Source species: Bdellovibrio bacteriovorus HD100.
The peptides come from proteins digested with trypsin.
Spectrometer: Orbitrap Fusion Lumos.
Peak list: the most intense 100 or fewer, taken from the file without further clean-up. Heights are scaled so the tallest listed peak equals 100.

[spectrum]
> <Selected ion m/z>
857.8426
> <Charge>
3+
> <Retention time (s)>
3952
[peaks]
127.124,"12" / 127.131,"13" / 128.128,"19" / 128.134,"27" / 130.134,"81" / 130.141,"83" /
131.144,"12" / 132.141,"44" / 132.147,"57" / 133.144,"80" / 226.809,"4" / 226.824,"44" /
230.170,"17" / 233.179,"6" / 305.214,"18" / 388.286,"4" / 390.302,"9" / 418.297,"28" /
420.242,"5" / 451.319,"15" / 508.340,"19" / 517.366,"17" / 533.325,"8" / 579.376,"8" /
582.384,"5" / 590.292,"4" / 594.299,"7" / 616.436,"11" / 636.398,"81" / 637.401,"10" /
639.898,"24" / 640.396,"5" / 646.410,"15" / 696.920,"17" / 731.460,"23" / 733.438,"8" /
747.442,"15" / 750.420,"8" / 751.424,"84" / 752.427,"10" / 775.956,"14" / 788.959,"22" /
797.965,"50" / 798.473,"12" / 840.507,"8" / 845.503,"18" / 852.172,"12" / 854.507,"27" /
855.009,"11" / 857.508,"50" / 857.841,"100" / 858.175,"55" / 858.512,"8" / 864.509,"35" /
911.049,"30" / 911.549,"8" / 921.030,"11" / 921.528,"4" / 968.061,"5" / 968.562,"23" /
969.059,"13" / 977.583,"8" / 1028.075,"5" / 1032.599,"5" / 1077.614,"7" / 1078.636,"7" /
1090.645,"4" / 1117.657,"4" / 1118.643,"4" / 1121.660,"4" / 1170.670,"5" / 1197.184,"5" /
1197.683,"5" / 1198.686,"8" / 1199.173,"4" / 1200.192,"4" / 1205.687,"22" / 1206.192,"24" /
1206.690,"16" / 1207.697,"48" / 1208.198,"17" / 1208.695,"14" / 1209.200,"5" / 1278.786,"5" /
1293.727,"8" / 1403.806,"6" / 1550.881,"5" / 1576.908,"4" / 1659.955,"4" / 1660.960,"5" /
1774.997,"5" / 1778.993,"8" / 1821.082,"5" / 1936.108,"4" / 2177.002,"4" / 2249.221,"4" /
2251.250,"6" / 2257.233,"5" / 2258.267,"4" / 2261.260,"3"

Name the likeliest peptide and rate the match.
1. (tmtpro)-IVVDK(tmtpro)DNTTIIDGAGK(tmtpro) - very strong

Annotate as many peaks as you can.
* 451.319 = y1
* 508.340 = y2
* 579.376 = y3
* 636.398 = y4
* 751.424 = y5
* 864.509 = y6
* 977.583 = y7
* 1078.636 = y8
* 1293.727 = y10
* 921.030 = y12(2+)
* 1028.075 = y14(2+)
* 1077.614 = y15(2+)
* 418.297 = b1
* 517.366 = b2
* 616.436 = b3
* 731.460 = b4
* 582.384 = b5(2+)
* 1278.786 = b6
* 639.898 = b6(2+)
* 696.920 = b7(2+)
* 747.442 = b8(2+)
* 797.965 = b9(2+)
* 854.507 = b10(2+)
* 1821.082 = b11
* 911.049 = b11(2+)
* 1936.108 = b12
* 968.562 = b12(2+)
* 1032.599 = b14(2+)
* 1576.908 = b9-H2O
* 788.959 = b9-H2O(2+)
* 845.503 = b10-H2O(2+)
* 390.302 = a1
* 852.172 = p-NH3(3+)
* 857.841 = p(3+)
* 305.214 = intact tag
* 127.124 = tag reporter
* 127.131 = tag reporter
* 128.128 = tag reporter
* 128.134 = tag reporter
* 130.134 = tag reporter
* 130.141 = tag reporter
* 131.144 = tag reporter
* 132.141 = tag reporter
* 132.147 = tag reporter
* 133.144 = tag reporter
* 637.401 = y4 13C
* 640.396 = b6(2+) 13C
* 752.427 = y5 13C
* 798.473 = b9(2+) 13C
* 855.009 = b10(2+) 13C
* 858.175 = p(3+) 13C
* 858.512 = p(3+) 13C2
* 911.549 = b11(2+) 13C
* 921.528 = y12(2+) 13C
* 969.059 = b12(2+) 13C

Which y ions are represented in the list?
y1, y2, y3, y4, y5, y6, y7, y8, y10, y12, y14 and y15.